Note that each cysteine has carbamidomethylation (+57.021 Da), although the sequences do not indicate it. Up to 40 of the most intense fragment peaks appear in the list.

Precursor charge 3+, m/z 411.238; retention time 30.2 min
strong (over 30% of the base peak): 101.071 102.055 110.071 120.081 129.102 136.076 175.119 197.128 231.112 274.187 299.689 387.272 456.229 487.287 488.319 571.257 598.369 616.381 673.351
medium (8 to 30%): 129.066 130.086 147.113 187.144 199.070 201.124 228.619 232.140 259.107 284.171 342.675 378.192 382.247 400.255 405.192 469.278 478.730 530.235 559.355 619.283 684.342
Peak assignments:
ion	m/z
y1 +R	175.119
y2 +V	274.187
y3 +L	387.272
y4 +T	488.319
y5 +A	559.355
y6 +G	616.381
b4	400.255
b5 +S	487.287
b7 +EG	673.351
y6-H2O	598.369
y6-H2O^2	299.689
b4-H2O	382.247
b5-H2O	469.278
immonium E	102.055
Peptide call: KAVTSEGATLVR (confidence 99%)
Chemical formula: C52H94N16O18; Monoisotopic mass: 1230.6932 Da; Intensity explained: 42%; Protein match: Altered inheritance of mitochondria protein 24, mitochondrial (Mp_7g15440, A0AAF6BZW3); Residues: 135-146; Neutral mass: 1230.692 Da

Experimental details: The sample was obtained from Marchantia polymorpha. The sample: run type: fraction series; material: thallus with rhizoids; pooled conditions: Tak-1, Tak-2, Mpfer-1, Mpmri-1; extract: strong cation exchange fractionation; fraction: SCX fraction 8. Enzyme: trypsin. Acquired on Q Exactive Plus with HCD.